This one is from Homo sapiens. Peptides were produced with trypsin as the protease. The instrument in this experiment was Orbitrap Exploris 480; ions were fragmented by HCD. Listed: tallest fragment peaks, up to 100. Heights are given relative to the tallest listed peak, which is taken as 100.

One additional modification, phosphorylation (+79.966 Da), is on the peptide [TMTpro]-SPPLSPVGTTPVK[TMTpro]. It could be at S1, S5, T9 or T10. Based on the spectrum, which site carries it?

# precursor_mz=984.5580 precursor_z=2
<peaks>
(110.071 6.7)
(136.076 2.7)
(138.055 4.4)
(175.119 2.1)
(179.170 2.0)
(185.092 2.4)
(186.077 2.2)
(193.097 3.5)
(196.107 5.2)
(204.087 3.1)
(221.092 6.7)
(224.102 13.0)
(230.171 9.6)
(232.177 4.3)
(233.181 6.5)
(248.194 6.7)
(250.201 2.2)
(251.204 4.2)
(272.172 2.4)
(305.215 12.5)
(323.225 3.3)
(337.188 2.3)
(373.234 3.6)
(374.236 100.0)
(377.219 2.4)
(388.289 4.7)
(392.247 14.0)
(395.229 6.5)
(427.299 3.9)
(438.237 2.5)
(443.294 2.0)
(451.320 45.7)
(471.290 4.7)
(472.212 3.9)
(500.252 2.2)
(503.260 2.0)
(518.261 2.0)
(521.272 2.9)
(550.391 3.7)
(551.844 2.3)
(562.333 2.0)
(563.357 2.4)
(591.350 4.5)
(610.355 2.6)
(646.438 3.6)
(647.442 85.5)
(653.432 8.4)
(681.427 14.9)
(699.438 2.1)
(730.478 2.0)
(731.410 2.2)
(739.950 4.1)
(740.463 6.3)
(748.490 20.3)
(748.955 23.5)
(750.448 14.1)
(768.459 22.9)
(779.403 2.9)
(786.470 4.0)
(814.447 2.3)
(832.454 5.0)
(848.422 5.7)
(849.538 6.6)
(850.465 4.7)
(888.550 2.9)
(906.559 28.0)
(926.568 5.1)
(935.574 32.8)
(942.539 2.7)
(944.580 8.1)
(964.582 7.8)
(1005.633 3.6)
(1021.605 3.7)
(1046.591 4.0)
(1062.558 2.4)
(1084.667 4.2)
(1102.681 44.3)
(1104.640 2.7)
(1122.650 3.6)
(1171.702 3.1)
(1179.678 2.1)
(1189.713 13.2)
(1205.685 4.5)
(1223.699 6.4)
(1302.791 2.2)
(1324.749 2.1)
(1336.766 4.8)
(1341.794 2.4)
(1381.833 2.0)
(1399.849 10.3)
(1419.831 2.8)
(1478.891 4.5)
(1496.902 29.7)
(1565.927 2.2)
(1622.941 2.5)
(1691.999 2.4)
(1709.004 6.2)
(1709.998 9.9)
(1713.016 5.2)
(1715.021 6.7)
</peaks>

Placement on S1 fits y12^2+ at 748.955, y9 at 1189.713 and y12 at 1496.902; placement on S5 does not. The ions y6 at 906.559, y8 at 1102.681 and y12 at 1496.902 fit S1 and not T9. What is seen for y6 at 906.559, y8 at 1102.681 and y12 at 1496.902 fits S1 and does not fit T10. The site of modification is S1; the peptide is [TMTpro]-S[Phospho]PPLSPVGTTPVK[TMTpro].

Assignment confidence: secure
Ion assignments: {"451.320": "y1 +K[TMTpro]", "550.391": "y2 +V", "647.442": "y3 +P", "748.490": "y4 +T", "849.538": "y5 +T", "906.559": "y6 +G", "1005.633": "y7 +V", "1102.681": "y8 +P", "551.844": "y8^2+", "1189.713": "y9 +S", "1302.791": "y10 +L", "1399.849": "y11 +P", "1496.902": "y12 +P", "748.955": "y12^2+", "472.212": "b1 +[TMTpro]-S[Phospho]", "779.403": "b4 +PPL", "1062.558": "b7 +SPV", "730.478": "y4-18", "888.550": "y6-18", "1084.667": "y8-18", "1171.702": "y9-18", "1381.833": "y11-18", "1478.891": "y12-18", "739.950": "y12-18^2+", "471.290": "b2-98", "681.427": "b4-98", "768.459": "b5-98", "848.422": "b5-18", "964.582": "b7-98", "1021.605": "b8-98", "1122.650": "b9-98", "1223.699": "b10-98", "1419.831": "b12-98", "935.574": "prec-98^2+", "185.092": "int. SP", "395.229": "int. PPLS", "591.350": "int. PPLSPV", "305.215": "cleaved tag"}